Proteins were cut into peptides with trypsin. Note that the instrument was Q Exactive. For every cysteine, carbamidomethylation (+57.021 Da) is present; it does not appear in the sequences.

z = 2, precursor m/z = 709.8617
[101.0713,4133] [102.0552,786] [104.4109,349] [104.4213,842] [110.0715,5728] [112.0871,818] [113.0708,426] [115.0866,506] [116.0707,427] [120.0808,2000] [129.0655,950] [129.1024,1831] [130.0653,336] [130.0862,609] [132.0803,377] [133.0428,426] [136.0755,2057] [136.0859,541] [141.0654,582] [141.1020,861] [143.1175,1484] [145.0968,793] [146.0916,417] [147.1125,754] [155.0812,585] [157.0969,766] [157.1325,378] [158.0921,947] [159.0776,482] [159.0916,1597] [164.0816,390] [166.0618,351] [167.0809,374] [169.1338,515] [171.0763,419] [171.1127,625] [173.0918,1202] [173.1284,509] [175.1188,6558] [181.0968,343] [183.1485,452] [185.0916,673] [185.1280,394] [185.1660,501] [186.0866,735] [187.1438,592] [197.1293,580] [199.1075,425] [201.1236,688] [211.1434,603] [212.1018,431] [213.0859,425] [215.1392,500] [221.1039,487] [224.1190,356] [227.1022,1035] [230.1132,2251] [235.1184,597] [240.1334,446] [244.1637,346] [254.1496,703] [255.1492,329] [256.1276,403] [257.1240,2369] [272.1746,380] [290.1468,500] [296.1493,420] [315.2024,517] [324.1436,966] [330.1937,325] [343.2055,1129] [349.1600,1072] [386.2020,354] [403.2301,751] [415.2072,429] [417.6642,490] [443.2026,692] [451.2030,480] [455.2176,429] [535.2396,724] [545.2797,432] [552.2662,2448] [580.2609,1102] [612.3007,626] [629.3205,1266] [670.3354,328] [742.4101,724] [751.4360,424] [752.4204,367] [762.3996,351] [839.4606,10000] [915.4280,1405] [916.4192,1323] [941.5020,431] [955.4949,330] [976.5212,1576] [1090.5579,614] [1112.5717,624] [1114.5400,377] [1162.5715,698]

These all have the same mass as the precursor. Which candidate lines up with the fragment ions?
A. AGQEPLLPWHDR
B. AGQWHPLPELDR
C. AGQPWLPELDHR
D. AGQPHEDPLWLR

B, namely AGQWHPLPELDR. Matched fragment ions of the b and y series: 4 for A, 11 for B, 3 for C and 3 for D.

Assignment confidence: confident
Assignments: 101.0713 a2; 102.0552 immonium E; 110.0715 immonium H; 112.0871 immonium R-NH3; 129.0655 b2; 158.0921 y1-NH3; 159.0916 immonium W; 175.1188 y1; 183.1485 int PL-CO; 186.0866 int GQ; 199.1075 int PE-CO; 211.1434 int PL; 227.1022 int PE; 235.1184 int HP; 257.1240 b3; 290.1468 y2; 296.1493 int WH-CO; 324.1436 int WH; 386.2020 y3-NH3; 403.2301 y3; 415.2072 a4; 443.2026 b4; 552.2662 a5; 580.2609 b5; 612.3007 y5-NH3; 629.3205 y5; 742.4101 y6; 839.4606 y7; 976.5212 y8